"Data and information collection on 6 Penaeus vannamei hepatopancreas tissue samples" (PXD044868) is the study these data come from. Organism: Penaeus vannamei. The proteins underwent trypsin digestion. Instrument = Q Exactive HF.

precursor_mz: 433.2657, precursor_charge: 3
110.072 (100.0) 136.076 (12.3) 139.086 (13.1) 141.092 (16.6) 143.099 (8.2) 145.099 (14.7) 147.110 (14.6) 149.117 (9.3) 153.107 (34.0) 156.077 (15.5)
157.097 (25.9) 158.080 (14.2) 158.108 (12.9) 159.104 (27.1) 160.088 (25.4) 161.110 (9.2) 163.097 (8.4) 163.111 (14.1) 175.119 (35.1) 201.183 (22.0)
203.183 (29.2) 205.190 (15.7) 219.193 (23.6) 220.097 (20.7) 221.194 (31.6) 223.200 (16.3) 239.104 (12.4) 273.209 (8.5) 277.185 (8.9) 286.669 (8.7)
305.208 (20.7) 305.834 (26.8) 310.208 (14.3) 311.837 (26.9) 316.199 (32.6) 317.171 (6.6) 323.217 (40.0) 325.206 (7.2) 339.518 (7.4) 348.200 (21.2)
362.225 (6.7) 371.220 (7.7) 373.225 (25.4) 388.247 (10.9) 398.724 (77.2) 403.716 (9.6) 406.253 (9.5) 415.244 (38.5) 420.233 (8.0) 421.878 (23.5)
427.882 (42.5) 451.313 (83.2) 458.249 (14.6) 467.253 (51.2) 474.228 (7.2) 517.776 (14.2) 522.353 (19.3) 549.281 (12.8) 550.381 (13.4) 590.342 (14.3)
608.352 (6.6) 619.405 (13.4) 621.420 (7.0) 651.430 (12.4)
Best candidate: [+304.2054]-TTTAPAK[+304.2054] (confidence 90%)
Chemical formula: C43[13C]14H100N14[15N]2O17; Monoisotopic mass: 1296.7863 Da; Cleavages seen: 5 of 6; Protein: Elongation factor 1-delta protein (C7M84_015318, A0A3R7LWV0); Residues: 200-206; Observed mass: 1296.775 Da
Ions assigned: 310.208 y3²⁺ | 406.253 b1 | 451.313 y1 | 522.353 y2 | 590.342 b3-H2O | 608.352 b3 | 619.405 y3